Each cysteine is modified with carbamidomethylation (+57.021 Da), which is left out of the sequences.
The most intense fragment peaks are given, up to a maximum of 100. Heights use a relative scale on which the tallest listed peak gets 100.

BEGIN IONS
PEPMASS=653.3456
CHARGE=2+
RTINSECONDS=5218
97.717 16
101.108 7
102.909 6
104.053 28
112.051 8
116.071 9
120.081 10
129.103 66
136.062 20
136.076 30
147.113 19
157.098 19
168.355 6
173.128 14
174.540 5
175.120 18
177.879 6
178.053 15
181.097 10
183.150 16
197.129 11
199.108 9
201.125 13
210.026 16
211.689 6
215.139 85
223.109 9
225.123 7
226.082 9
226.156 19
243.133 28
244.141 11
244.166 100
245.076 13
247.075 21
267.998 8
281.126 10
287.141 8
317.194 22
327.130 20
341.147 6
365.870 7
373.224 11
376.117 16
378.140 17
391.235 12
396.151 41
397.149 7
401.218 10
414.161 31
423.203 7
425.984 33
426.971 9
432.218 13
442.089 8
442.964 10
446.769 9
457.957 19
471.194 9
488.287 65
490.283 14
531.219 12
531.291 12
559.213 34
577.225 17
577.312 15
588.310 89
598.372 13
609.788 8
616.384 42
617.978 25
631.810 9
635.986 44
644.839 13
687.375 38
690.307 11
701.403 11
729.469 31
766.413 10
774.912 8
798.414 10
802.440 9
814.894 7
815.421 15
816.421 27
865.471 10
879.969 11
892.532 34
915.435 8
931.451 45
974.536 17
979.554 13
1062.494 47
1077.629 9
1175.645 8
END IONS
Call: [Gln->pyro-Glu]-QNTSYIKPFPK, confident
Modified residues: cyclisation to pyroglutamate on the N-terminus
Chemical formula: C62H92N14O17
Calculated monoisotopic mass: 1304.6765 Da
Bonds covered: 9 of 10
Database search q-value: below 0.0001
Species: Staphylococcus aureus
Measured neutral mass: 1304.677 Da
Ions assigned: K immonium 101.108, F immonium 120.081, y1-H2O 129.103, Y immonium 136.076, y1 147.113, b2 226.082, y2-H2O 226.156, y2 244.166, b3 327.130, y3-H2O 373.224, y3 391.235, b4-H2O 396.151, b4 414.161, y7(2+) 446.769, y4 488.287, y8(2+) 490.283, b5-H2O 559.213, b5 577.225, y5 616.384, p-NH3(2+) 644.839, b6 690.307, y6 729.469, y7 892.532, y8 979.554

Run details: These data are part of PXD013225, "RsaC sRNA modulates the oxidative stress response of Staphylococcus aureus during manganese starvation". Source species: Staphylococcus aureus. Cytoplasmic protein extracts from cells grown 6 h, trypsin digestion, label-free spectral count nanoLC-MS/MS (TripleTOF 5600 or Q Exactive), in triplicate. Experimental condition: material: cytoplasmic proteins; method: label-free nanoLC-MS/MS. The peptides come from proteins digested with trypsin.